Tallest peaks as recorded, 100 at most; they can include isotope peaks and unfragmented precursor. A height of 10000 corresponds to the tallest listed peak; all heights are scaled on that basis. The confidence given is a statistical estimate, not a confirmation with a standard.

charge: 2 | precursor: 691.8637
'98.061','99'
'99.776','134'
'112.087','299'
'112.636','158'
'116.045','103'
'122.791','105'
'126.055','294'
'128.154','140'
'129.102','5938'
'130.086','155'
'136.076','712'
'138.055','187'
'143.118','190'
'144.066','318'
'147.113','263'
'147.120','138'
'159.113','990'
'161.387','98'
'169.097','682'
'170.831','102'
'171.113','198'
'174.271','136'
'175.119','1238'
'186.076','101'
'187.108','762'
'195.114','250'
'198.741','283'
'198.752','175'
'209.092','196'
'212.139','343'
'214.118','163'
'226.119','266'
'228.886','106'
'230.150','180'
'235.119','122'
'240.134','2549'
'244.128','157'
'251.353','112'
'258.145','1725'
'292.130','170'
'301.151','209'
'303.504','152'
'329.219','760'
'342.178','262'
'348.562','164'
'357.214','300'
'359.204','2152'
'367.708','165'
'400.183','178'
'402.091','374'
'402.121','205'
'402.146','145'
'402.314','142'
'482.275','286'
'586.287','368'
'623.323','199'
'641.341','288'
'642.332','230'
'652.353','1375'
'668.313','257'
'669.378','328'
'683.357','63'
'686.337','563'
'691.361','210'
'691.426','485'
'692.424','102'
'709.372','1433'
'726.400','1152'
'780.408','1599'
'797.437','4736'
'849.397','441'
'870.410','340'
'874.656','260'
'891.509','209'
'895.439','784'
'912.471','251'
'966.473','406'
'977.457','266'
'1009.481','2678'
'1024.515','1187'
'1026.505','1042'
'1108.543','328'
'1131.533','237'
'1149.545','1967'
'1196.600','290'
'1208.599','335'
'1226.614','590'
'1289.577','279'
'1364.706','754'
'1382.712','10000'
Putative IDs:
1. VSAVNDAGPGRPSR: 99%
Modified residues: none | Molecular formula: C56H95N21O20 | Calculated mass: 1381.7062 Da | Precursor mass error: +4.8 ppm | Residues the ladder does not order: P9-R11, P12-S13
Fragment assignments:
- 112.087: immonium R-NH3
- 143.118: int. AV-CO
- 159.113: a2
- 169.097: b2-H2O
- 171.113: int. AV
- 175.119: y1
- 187.108: b2
- 214.118: int. VN
- 226.119: int. AGP
- 230.150: a3
- 240.134: b3-H2O
- 258.145: b3
- 329.219: a4
- 342.178: y3-NH3
- 357.214: b4
- 359.204: y3
- 400.183: int. AVND
- 586.287: b6
- 642.332: y13++
- 652.353: y6-NH3
- 669.378: y6
- 709.372: y7-NH3
- 726.400: y7
- 780.408: y8-NH3
- 797.437: y8
- 895.439: y9-NH3
- 912.471: y9
- 1009.481: y10-NH3
- 1024.515: b11
- 1026.505: y10
- 1108.543: y11-NH3
- 1196.600: y12
- 1208.599: b13
- 1382.712: precursor

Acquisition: Sampled organism(s): Schistosoma mansoni. Recorded for this sample: material: esophageal fragment; time: adult, 45 days after mouse infection. Enzymatic digestion was performed using trypsin.